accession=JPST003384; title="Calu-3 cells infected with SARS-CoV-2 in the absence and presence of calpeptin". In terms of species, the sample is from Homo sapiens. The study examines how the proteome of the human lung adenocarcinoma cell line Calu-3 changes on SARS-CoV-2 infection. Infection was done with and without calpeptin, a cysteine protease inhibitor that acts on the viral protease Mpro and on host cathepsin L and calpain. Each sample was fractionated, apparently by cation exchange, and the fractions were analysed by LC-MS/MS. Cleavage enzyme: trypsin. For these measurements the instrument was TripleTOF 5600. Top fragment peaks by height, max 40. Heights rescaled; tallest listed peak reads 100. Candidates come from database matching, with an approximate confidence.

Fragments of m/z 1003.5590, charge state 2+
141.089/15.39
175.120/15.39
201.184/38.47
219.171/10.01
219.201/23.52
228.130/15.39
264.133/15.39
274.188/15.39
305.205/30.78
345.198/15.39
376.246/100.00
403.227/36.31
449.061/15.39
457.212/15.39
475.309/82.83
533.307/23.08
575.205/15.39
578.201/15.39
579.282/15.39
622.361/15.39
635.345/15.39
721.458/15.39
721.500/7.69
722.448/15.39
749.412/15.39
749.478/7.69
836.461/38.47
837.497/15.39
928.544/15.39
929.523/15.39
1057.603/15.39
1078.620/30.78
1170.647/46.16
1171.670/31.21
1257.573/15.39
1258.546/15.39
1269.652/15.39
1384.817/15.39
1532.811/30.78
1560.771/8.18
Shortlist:
#1 [+304.2054]-AVFVDLEPTVIDEVR (very high, 99%)
Mods: an iTRAQ 8-plex tag on the N-terminus
Elemental formula: C84[13C]7H148N21[15N]O28
Mass error: -0.2 ppm
Share of listed intensity explained: 37%
Bond coverage: 8 of 14
Order not shown by the fragments: F3-V4, L6-E7, P8-D12
Annotation:
175.12 y1
274.19 y2
376.25 b1
403.23 y3
475.31 b2
721.46 b4
1078.62 b7
1170.65 y10